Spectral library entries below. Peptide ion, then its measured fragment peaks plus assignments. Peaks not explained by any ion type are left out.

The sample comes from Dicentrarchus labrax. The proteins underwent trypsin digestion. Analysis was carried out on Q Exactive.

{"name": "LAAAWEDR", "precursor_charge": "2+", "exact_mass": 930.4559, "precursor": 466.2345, "mz": [84.045, 86.097, 102.055, 112.087, 115.087, 143.081, 157.134, 158.092, 159.092, 175.119, 185.128, 256.165, 290.146, 419.188, 605.267, 676.302, 747.339, 818.375], "abundance": [2, 100, 3, 2, 8, 5, 36, 2, 6, 15, 31, 11, 7, 6, 12, 5, 10, 3], "ann": ["imm(E-H2O)", "imm(L/I)", "imm(E)", "imm(R-NH3)", "AA-CO internal", "AA internal", "a2", "y1-NH3", "imm(W)", "y1", "b2", "b3", "y2", "y3", "y4", "y5", "y6", "y7"]}
Confidence in the match: 0.99

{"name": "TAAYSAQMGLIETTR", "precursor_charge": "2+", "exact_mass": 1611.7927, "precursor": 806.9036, "mz": [136.076, 145.097, 158.092, 159.077, 173.092, 175.119, 207.113, 226.119, 233.092, 235.107, 244.129, 251.103, 269.123, 276.166, 287.134, 304.130, 322.139, 377.215, 379.197, 389.183, 393.174, 407.192, 476.215, 494.224, 506.258, 547.250, 619.341, 693.318, 732.426, 789.446, 824.360, 920.486, 1031.525, 1048.545, 1119.583, 1206.614, 1369.680, 1440.716, 1441.718], "abundance": [39, 31, 3, 5, 74, 15, 12, 6, 4, 10, 61, 6, 4, 7, 4, 5, 9, 20, 15, 4, 4, 10, 6, 7, 36, 9, 29, 6, 15, 100, 5, 70, 14, 52, 50, 70, 14, 8, 8], "ann": ["imm(Y)", "a2", "y1-NH3", "SA internal", "b2", "y1", "AY-CO internal", "b3-H2O", "YS-H2O internal", "AY internal", "b3", "YS internal", "SAQ-H2O internal", "y2", "SAQ internal", "AYS-H2O internal", "AYS internal", "y3", "a4", "b4-H2O", "AAYS internal", "b4", "b5-H2O", "b5", "y4", "b6-H2O", "y5", "b7", "y6", "y7", "b8", "y8", "y9-NH3", "y9", "y10", "y11", "y12", "y13", "y13 isotope"]}
Confidence in the match: 0.99

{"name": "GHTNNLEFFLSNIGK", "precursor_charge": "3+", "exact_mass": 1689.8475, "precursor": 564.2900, "mz": [120.081, 129.102, 130.086, 147.113, 167.093, 183.113, 186.123, 187.107, 195.088, 200.139, 201.123, 202.082, 204.134, 216.098, 228.134, 233.165, 249.122, 261.160, 267.149, 277.119, 295.144, 296.135, 315.166, 317.218, 319.157, 330.140, 392.168, 408.227, 410.179, 414.234, 431.261, 462.234, 496.227, 501.270, 506.210, 507.189, 518.294, 524.221, 609.308, 619.294, 620.277, 631.376, 637.305, 738.348, 748.336, 749.326, 766.346, 778.444, 913.418, 925.512], "abundance": [100, 10, 4, 6, 2, 3, 2, 3, 10, 3, 3, 9, 12, 2, 2, 6, 2, 3, 12, 2, 6, 3, 7, 7, 2, 2, 2, 2, 3, 2, 7, 2, 2, 2, 4, 6, 23, 27, 5, 4, 2, 22, 12, 2, 4, 5, 12, 14, 8, 9], "ann": ["imm(F)", "y1-H2O", "y1-NH3", "y1", "a2", "LS-H2O internal", "y2-H2O", "y2-NH3", "b2", "NL-CO internal", "LS internal", "SN internal", "y2", "TN internal", "NL internal", "FL-CO internal", "EF-CO internal", "FL internal", "FF-CO internal", "EF internal", "FF internal", "b3", "LSN internal", "y3", "b6++", "TNN internal", "b4-H2O", "FFL internal", "b4", "y4-NH3", "y4", "FLSN internal", "a5", "y5-NH3", "b5-H2O", "b5-NH3", "y5", "b5", "a6", "b6-H2O", "b6-NH3", "y6", "b6", "a7", "b7-H2O", "b7-NH3", "b7", "y7", "b8", "y8"]}
Confidence in the match: 0.99

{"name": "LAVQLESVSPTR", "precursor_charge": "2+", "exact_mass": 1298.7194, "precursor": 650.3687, "mz": [101.071, 157.134, 158.092, 175.119, 185.129, 284.196, 299.172, 373.218, 460.251, 525.340, 559.322, 646.348, 775.393, 888.477, 999.507, 1016.531], "abundance": [39, 23, 10, 36, 71, 20, 11, 21, 42, 11, 19, 68, 100, 93, 16, 31], "ann": ["imm(Q)", "a2", "y1-NH3", "y1", "b2", "b3", "AVQ internal", "y3", "y4", "b5", "y5", "y6", "y7", "y8", "y9-NH3", "y9"]}
Confidence in the match: 0.99

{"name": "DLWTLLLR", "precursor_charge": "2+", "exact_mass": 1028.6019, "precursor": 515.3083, "mz": [86.097, 88.040, 158.091, 159.091, 175.119, 187.144, 199.180, 201.123, 215.138, 227.175, 229.118, 260.139, 270.124, 271.176, 288.134, 288.203, 300.171, 328.222, 383.207, 384.260, 392.739, 401.217, 401.286, 415.197, 498.234, 597.407, 615.417, 783.485, 784.477, 801.496], "abundance": [25, 3, 1, 100, 20, 1, 2, 92, 3, 4, 12, 3, 3, 5, 4, 9, 1, 4, 2, 4, 8, 1, 20, 2, 2, 2, 61, 4, 1, 23], "ann": ["imm(L/I)", "a1", "y1-NH3", "imm(W)", "y1", "TL-CO internal", "LL-CO internal", "a2", "TL internal", "LL internal", "b2", "WT-CO internal", "WT-H2O internal", "y2-NH3", "WT internal", "y2", "LW internal", "TLL internal", "LWT-H2O internal", "y3-NH3", "y6-NH3++", "LWT internal", "y3", "b3", "b4-H2O", "y5-H2O", "y5", "y6-H2O", "y6-NH3", "y6"]}
Confidence in the match: 0.98